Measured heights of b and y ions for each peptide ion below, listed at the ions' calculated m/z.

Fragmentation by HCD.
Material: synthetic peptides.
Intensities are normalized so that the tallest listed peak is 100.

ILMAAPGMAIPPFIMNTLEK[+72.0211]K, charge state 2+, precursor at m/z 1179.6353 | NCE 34
(147.113,9) y1, (227.175,66) b2, (347.229,28) y2, (358.216,31) b3, (476.271,10) y3
(654.364,8) b7, (690.403,8) y5, (804.446,13) y6, (935.487,10) y7, (1292.692,10) y10
(1389.745,100) y11

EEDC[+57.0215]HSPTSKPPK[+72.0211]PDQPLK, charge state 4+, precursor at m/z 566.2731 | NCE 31
(147.113,52) y1, (179.128,2) y3²⁺, (259.092,10) b2, (260.197,9) y2, (349.198,22) y6²⁺
(357.250,40) y3, (374.119,3) b3, (485.308,14) y4, (497.782,9) y8²⁺, (546.308,89) y9²⁺
(593.261,1) b15³⁺, (600.335,8) y5, (610.356,8) y10²⁺, (630.324,4) y16³⁺, (653.872,1) y11²⁺
(668.299,3) b17³⁺, (697.388,100) y6, (704.396,3) y12²⁺, (752.922,7) y13²⁺, (796.438,4) y14²⁺
(897.504,2) y7, (994.557,13) y8, (1067.018,1) y18²⁺, (1091.609,14) y9

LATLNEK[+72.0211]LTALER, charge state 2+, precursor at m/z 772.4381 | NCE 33
(175.119,33) y1, (185.128,27) b2, (286.176,29) b3, (304.162,8) y2, (399.260,2) b4
(417.246,11) y3, (488.283,19) y4, (513.303,2) b5, (573.312,2) y9²⁺, (589.330,41) y5
(642.346,3) b6, (685.382,2) b12²⁺, (702.414,45) y6, (842.462,1) b7, (902.531,49) y7
(1031.573,43) y8, (1145.616,100) y9, (1258.700,21) y10, (1359.748,17) y11, (1430.785,4) y12

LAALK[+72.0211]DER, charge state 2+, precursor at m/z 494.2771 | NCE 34
(175.119,44) y1, (185.128,60) b2, (256.166,22) b3, (304.162,44) y2, (310.156,3) y4²⁺
(366.698,10) y5²⁺, (402.217,3) y6²⁺, (419.188,21) y3, (619.305,44) y4, (732.389,46) y5
(803.426,100) y6, (813.435,5) b7, (874.463,61) y7

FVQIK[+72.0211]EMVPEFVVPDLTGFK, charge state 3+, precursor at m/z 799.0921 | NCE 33
(147.113,46) y1, (351.203,21) y3, (375.203,17) b3, (452.250,19) y4, (777.414,100) y7
(817.445,17) b6, (876.483,40) y8, (1047.554,20) b8, (1122.619,20) y10, (1348.715,19) y12